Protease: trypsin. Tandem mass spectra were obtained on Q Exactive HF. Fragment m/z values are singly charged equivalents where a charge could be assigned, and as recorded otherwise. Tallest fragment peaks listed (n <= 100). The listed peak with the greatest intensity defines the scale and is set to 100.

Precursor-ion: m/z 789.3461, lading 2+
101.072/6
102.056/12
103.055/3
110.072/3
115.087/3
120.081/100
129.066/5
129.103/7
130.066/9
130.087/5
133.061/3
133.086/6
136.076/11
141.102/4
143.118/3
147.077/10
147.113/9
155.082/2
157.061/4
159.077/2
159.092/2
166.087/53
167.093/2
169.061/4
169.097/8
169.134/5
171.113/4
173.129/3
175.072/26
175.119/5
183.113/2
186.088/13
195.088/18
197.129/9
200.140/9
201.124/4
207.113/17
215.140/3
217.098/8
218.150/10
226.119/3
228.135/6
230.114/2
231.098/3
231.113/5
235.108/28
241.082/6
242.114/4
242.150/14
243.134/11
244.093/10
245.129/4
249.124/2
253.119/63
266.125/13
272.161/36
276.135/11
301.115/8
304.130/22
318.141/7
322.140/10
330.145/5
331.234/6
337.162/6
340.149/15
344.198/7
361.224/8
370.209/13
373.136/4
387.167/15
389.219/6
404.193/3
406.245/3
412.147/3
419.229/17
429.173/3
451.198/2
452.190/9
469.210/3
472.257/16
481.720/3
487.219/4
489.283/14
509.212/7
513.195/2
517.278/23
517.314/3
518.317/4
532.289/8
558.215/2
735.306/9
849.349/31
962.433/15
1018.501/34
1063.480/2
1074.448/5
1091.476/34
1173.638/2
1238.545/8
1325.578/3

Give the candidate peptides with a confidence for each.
{"GHAADGPENLEFSSF": "99%"}

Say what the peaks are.
imm. E 102.056 | imm. H 110.072 | imm. F 120.081 | int SS-CO 147.077 | int GP 155.082 | int SS-H2O 157.061 | y1 166.087 | a2 167.093 | int SS 175.072 | b2 195.088 | int NL-CO 200.140 | int LE-CO 215.140 | int NL 228.135 | y2-H2O 235.108 | int LE 243.134 | int EN 244.093 | y2 253.119 | b3 266.125 | y3-H2O 322.140 | b4 337.162 | y3 340.149 | b5 452.190 | y4-H2O 469.210 | b10 2+ 481.720 | y4 487.219 | b6 509.212 | b8 735.306 | b9 849.349 | b10 962.433 | a11 1063.480 | b11-NH3 1074.448 | b11 1091.476 | b12 1238.545 | b13 1325.578

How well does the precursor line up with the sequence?
We calculate m/z 789.3470, so the error is -1.1 ppm.

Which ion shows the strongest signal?
Identity of m/z 120.081: imm. F - the immonium ion of phenylalanine.